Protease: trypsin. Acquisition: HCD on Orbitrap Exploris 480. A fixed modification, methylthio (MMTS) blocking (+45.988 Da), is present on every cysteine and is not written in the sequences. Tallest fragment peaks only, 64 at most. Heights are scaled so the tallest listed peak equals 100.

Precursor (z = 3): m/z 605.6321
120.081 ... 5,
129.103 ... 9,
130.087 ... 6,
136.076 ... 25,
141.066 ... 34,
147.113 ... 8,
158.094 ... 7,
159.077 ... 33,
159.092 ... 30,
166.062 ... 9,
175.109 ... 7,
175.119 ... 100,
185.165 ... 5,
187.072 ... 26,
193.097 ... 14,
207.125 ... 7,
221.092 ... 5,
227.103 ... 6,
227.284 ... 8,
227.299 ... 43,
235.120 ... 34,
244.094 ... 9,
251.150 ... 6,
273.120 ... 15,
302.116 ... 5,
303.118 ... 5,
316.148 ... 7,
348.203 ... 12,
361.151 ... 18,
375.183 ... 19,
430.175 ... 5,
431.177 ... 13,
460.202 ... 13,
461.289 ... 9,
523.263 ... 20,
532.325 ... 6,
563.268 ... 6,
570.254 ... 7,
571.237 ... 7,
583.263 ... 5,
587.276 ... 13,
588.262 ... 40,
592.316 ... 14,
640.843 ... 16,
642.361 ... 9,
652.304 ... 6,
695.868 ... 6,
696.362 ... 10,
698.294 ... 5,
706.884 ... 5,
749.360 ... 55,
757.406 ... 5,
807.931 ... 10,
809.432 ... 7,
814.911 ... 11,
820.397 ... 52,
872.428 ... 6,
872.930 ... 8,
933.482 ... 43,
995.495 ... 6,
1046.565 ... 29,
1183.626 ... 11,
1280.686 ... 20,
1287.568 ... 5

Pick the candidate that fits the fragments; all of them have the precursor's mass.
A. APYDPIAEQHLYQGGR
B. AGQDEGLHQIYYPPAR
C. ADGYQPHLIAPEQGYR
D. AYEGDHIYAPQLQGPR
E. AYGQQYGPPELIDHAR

Option C.

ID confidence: very strong
Fragment annotation:
- 175.119: y(1)
- 523.263: y(4)
- 652.304: y(5)
- 749.360: y(6)
- 375.183: y(6)(2+)
- 820.397: y(7)
- 933.482: y(8)
- 1046.565: y(9)
- 1183.626: y(10)
- 592.316: y(10)(2+)
- 1280.686: y(11)
- 640.843: y(11)(2+)
- 814.911: y(14)(2+)
- 872.428: y(15)(2+)
- 187.072: b(2)
- 244.094: b(3)
- 995.495: b(9)
- 158.094: y(1)-NH3
- 695.868: y(12)-H2O(2+)
- 696.362: y(12)-NH3(2+)
- 159.077: a(2)
- 193.097: internal GY-CO
- 207.125: internal PH-CO
- 221.092: internal GY
- 227.103: internal PE
- 235.120: internal PH
- 251.150: internal HL
- 348.203: internal PHL
- 461.289: internal PHLI
- 532.325: internal PHLIA
- 136.076: imm(Y)
- 872.930: y(15)(2+) isotope